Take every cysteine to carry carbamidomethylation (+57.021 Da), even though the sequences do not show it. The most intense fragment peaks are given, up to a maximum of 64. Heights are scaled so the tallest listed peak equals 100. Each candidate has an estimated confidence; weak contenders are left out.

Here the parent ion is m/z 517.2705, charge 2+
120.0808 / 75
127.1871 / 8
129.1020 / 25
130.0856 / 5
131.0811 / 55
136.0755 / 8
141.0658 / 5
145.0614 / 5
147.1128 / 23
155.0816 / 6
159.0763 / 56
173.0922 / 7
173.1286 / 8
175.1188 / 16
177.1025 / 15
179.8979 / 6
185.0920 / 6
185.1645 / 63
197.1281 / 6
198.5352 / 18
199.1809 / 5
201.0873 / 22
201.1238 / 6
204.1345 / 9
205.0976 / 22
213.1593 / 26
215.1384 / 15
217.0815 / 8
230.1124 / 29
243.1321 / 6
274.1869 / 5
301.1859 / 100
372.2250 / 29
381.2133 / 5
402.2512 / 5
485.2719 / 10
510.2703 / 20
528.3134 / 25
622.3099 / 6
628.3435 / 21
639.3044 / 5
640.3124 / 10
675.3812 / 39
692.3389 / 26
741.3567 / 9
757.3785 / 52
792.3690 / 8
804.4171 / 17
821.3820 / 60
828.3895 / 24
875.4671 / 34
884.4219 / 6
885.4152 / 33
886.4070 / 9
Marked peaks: 147.1128: y1 | 204.1345: y2 | 301.1859: y3 | 372.2250: y4 | 528.3134: y6 | 675.3812: y7 | 804.4171: y8 | 875.4671: y9 | 159.0763: b2 | 230.1124: b3 | 129.1020: y1-H2O | 130.0856: y1-NH3 | 141.0658: b2-H2O | 131.0811: a2 | 155.0816: int(PG) | 173.0922: int(AE-CO) | 177.1025: int(FG-CO) | 201.0873: int(AE) | 205.0976: int(FG) | 120.0808: Imm-F
Interpretation: SAAEFGVAPGK
Estimated confidence: very high
PTMs: none | Mass error: +2.4 ppm | Matched intensity: 53% | Backbone bonds with an ion: 8 of 10 | Stretches of unproven order: S1-A2, G6-V7

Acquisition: The proteins were cleaved with trypsin. The peptide ions were fragmented by HCD.